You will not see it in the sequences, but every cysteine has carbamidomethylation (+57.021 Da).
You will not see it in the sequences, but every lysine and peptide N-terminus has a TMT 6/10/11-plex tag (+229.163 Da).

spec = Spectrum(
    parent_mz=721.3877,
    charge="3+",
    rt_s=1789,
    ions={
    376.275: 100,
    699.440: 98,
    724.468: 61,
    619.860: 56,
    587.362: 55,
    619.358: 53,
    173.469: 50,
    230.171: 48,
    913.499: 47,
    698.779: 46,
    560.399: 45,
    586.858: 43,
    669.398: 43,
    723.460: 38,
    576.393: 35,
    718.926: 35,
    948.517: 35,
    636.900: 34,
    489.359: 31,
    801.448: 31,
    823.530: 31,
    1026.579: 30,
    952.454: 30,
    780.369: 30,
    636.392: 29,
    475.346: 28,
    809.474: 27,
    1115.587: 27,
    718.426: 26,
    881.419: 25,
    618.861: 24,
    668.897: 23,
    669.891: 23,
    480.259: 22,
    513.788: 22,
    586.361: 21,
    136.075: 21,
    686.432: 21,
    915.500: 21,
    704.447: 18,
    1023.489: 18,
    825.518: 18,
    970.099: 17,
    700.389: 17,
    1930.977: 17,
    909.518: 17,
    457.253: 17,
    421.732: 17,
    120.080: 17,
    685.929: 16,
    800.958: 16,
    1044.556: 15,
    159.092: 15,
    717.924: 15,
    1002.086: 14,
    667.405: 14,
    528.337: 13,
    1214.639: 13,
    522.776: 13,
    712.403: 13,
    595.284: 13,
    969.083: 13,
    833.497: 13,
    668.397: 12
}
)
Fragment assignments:
  480.26 y4
  595.28 y5
  780.37 y8
  881.42 y9
  952.45 y10
  1023.49 y11
  528.34 b3
  913.50 b7
  1026.58 b8
  120.08 F immonium
  230.17 cleaved tag
Match: NLAAQDALLAATGGAN[Deamidated]ASFR
Posterior probability: 0.90
Formula: C90[13C]4H153N26[15N]O31
Theoretical neutral mass: 2161.1330 Da
Precursor error: +3.8 ppm
Intensity explained: 16%
Protein: BRO1 domain-containing protein (CHLRE_01g004350v5, A0A2K3E4X9)
Position in protein: 625-644
Organism: Chlamydomonas reinhardtii
Measured neutral mass: 2161.141 Da
Stretches of unproven order: N1-A3, A4-A7, G13-A15, A17-R20

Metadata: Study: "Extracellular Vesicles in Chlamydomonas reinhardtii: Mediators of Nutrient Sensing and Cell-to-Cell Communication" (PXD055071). Sample: Chlamydomonas reinhardtii. Sample conditions: material: extracellular vesicles from culture medium. Protease: trypsin. Spectra were recorded on Orbitrap Fusion using HCD fragmentation.